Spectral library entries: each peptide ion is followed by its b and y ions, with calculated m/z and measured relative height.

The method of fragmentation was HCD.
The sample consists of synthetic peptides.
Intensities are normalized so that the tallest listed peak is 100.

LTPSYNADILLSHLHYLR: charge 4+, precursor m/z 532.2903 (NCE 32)
175.119 21 y1
215.139 47 b2
288.203 10 y2
351.208 4 y5++
384.561 5 y9+++
419.738 31 y6++
451.266 20 y3
463.254 50 y7++
519.796 80 y8++
576.338 100 y9++
588.325 44 y4
632.880 41 y10++
638.007 41 y16+++
676.330 6 b6
690.393 27 y11++
701.409 36 y5
725.912 15 y12++
782.933 22 y13++
838.468 15 y6
862.394 7 b8
864.465 32 y14++
907.981 34 y15++
925.500 43 y7
1038.584 18 y8
1151.668 11 y9

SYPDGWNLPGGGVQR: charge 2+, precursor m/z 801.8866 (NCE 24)
175.119 1 y1
251.103 3 b2
303.178 1 y2
573.310 1 y6
670.363 42 y7
676.839 100 y13++
706.283 1 b6
758.371 2 y14++
783.447 6 y8
820.326 1 b7
897.490 10 y9
933.410 5 b8
1083.569 2 y10
1140.591 4 y11
1255.618 2 y12
1352.671 8 y13

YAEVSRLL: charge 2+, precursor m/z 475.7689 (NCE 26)
132.102 6 y1
235.108 44 b2
245.186 2 y2
353.680 2 b6++
364.150 15 b3
401.287 3 y3
410.222 1 b7++
463.219 2 b4
488.319 33 y4
587.388 39 y5
706.352 3 b6
716.430 100 y6
787.467 48 y7
819.436 4 b7

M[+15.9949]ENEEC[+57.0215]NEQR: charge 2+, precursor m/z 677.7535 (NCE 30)
175.119 15 y1
277.085 62 b2
303.178 24 y2
391.128 16 b3
432.220 18 y3
546.263 25 y4
706.294 88 y5
835.336 89 y6
964.379 78 y7
1078.422 100 y8

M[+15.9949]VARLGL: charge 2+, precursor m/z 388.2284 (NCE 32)
132.102 12 y1
189.123 8 y2
237.628 2 b4++
247.111 3 b2
302.207 4 y3
318.148 1 b3
458.309 10 y4
474.249 4 b4
529.346 100 y5
628.414 26 y6
644.355 2 b6

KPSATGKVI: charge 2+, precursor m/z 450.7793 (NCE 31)
132.102 22 y1
226.155 21 b2
231.170 33 y2
271.650 1 b6++
313.187 3 b3
335.698 15 b7++
359.265 4 y3
384.224 8 b4
385.232 44 b8++
386.732 22 y8++
416.287 5 y4
485.272 13 b5
517.334 6 y5
542.293 69 b6
588.372 6 y6
670.388 100 b7
675.404 17 y7
769.457 16 b8
772.456 40 y8

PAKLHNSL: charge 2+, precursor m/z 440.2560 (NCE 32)
110.071 34 imm. H
132.102 25 y1
169.097 52 b2
219.134 40 y2
274.171 13 b5++
297.192 18 b3
331.193 40 b6++
333.177 14 y3
356.211 5 y6++
374.709 40 b7++
391.730 8 y7++
410.276 15 b4
470.236 66 y4
583.320 31 y5
661.378 12 b6
711.415 61 y6
748.410 6 b7
782.452 100 y7

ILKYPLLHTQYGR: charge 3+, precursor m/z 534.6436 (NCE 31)
175.119 6 y1
227.175 12 b2
232.140 2 y2
355.270 2 b3
381.188 10 y6++
395.204 4 y3
437.730 8 y7++
489.810 2 b8++
494.272 5 y8++
518.334 7 b4
523.262 9 y4
542.799 100 y9++
624.330 91 y10++
688.378 46 y11++
728.471 1 b6
744.920 12 y12++
761.369 26 y6
841.555 2 b7
874.453 10 y7
987.537 6 y8
1084.590 19 y9
1247.653 2 y10

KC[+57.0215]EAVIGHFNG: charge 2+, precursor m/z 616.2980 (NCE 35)
190.082 27 y2
289.133 44 b2
337.151 27 y3
418.175 13 b3
448.226 84 b8++
474.210 58 y4
489.213 13 b4
521.761 16 b9++
531.231 69 y5
578.782 11 b10++
588.281 40 b5
644.315 42 y6
701.365 24 b6
743.383 16 y7
758.387 100 b7
814.421 22 y8
895.445 33 b8
943.463 16 y9
1042.514 2 b9
1103.494 22 y10